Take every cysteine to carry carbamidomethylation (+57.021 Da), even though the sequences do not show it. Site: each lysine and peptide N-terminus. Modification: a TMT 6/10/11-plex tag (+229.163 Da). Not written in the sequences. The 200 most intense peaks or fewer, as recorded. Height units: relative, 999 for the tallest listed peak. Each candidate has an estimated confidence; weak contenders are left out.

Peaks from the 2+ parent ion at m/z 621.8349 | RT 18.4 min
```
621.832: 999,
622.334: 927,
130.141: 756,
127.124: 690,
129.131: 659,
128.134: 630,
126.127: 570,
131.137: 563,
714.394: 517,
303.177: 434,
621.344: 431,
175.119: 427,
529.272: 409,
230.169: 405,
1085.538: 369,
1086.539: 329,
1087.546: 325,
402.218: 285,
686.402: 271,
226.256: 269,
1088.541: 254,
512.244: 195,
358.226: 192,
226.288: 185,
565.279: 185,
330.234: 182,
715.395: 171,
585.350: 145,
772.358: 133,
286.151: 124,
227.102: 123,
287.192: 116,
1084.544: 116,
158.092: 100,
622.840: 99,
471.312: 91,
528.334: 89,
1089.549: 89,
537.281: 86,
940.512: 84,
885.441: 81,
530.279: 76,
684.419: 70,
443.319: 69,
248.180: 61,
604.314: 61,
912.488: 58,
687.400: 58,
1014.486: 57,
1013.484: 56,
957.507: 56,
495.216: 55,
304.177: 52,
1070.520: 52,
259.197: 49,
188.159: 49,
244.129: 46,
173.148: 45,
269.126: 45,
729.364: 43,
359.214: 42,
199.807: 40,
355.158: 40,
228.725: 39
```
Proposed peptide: GALGGEPEQR - 0.99
Modifications: only the fixed ones; Precursor mass error: -1.2 ppm; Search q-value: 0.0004; Source protein: Ankyrin repeat domain-containing protein SOWAHC (SOWAHC, Q53LP3); Protein positions: 40-49; Protein's organism: Homo sapiens
Interpreted peaks: [(621.832, "p++"), (622.334, "p++ iso1"), (130.141, "reporter ion"), (127.124, "reporter ion"), (129.131, "reporter ion"), (128.134, "reporter ion"), (126.127, "reporter ion"), (131.137, "reporter ion"), (714.394, "b6"), (303.177, "y2"), (175.119, "y1"), (529.272, "y4"), (230.169, "cleaved tag"), (686.402, "a6"), (512.244, "y4-NH3"), (358.226, "b2"), (330.234, "a2"), (715.395, "b6 iso1"), (585.350, "b5"), (772.358, "y7"), (286.151, "y2-NH3"), (227.102, "internal-EP"), (287.192, "b1"), (158.092, "y1-NH3"), (622.840, "p++ iso2"), (471.312, "b3"), (528.334, "b4"), (885.441, "y8"), (530.279, "y4 iso1"), (443.319, "a3"), (687.400, "a6 iso1"), (304.177, "y2 iso1"), (259.197, "a1"), (355.158, "internal-PEQ")]

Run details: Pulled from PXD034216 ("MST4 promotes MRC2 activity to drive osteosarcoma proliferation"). The material is from Homo sapiens. Recorded for this sample: strain: SaOS-2; material: osteosarcoma cells; tmt mix: MST4 overexpression and empty vector control, three replicates each. Protease: trypsin. The mass spectrometer used was Orbitrap Fusion, with HCD as the fragmentation method.